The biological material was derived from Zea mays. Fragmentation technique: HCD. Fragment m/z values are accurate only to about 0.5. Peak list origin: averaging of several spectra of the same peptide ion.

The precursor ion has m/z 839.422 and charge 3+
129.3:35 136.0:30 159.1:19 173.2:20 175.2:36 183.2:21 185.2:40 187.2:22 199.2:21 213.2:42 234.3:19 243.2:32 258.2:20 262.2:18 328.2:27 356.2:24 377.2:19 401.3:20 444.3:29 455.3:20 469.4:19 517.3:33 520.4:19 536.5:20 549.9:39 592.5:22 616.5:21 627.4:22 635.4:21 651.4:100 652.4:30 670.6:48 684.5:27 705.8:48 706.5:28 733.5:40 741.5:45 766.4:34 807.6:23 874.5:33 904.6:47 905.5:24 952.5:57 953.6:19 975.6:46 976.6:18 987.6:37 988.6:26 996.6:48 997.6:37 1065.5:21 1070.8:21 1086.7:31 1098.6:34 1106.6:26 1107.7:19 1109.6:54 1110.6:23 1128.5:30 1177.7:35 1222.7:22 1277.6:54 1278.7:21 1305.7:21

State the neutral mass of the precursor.
The calculation (m/z − 1.00728) × 3 returns 2515.244 Da.

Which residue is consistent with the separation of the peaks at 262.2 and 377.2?
Difference 115.0, in line with aspartate (D) (residue mass 115.0).

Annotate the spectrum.
175.2 is y1 | 684.5 is y6 | 741.5 is y7 | 904.6 is y8 | 975.6 is y9 | 1106.6 is y10 | 1177.7 is y11 | 1305.7 is y12 | 1070.8 is y19++ | 1128.5 is y20++ | 262.2 is b2 | 377.2 is b3 | 874.5 is b7 | 1098.6 is b9 | 549.9 is b9++ | 670.6 is b11++ | 705.8 is b12++ | 234.3 is a2 | 136.0 is imm(Y) | 905.5 is y8 13C | 976.6 is y9 13C | 1107.7 is y10 13C

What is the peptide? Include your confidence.
- NFDFPRPSHIQAMAYGPILEGR | 99%